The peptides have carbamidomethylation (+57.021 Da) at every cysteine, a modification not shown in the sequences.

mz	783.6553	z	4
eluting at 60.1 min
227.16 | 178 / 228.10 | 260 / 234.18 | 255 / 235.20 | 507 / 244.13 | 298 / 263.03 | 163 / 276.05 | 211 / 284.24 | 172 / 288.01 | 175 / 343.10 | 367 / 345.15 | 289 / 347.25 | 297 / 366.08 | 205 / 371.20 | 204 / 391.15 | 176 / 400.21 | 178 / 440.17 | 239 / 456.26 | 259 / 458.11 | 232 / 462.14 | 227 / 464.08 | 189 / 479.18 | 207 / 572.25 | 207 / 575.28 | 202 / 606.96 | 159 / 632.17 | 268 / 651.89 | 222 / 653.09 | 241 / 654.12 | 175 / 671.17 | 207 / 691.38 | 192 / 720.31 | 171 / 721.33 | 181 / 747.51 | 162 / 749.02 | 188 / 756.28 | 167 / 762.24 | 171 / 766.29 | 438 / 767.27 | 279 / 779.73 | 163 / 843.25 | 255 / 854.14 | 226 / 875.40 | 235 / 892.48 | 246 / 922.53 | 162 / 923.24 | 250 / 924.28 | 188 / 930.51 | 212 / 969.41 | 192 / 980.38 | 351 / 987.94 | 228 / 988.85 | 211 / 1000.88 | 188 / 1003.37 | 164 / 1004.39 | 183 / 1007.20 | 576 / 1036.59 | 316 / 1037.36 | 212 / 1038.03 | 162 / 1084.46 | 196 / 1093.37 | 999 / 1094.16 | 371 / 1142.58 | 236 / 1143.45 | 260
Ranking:
- LGGDDFDQVIIDHLVSEFKKENGIDLSK: firm
Intensity explained: 35%
Bond coverage: 16 of 27
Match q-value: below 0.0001
Measured neutral mass: 3130.592 Da
Order not shown by the fragments: F6-D7, H13-K19, E21-G23, S27-K28
Matched peaks:
- y2, 234.18
- y3, 347.25
- y4, 462.14
- y5, 575.28
- y8, 875.40
- y9, 1003.37
- y16++, 922.53
- y17++, 980.38
- y18++, 1036.59
- y19++, 1093.37
- y20++, 1142.58
- y27+++, 1007.20
- b3, 228.10
- b4, 343.10
- b5, 458.11
- b7, 720.31
- b5-H2O, 440.17
- y15++ or b16-H2O++, 854.14

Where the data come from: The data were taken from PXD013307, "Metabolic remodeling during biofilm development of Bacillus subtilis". Sample origin: Bacillus subtilis subsp. subtilis NCIB 3610 = ATCC 6051 = DSM 10. Recorded for this sample: strain: NCIB 3610; material: pellicle biofilm cells; time: 32 h. Cleaved with trypsin. Tandem mass spectra were obtained by HCD. The fragment scans are low resolution (about ±0.5 m/z).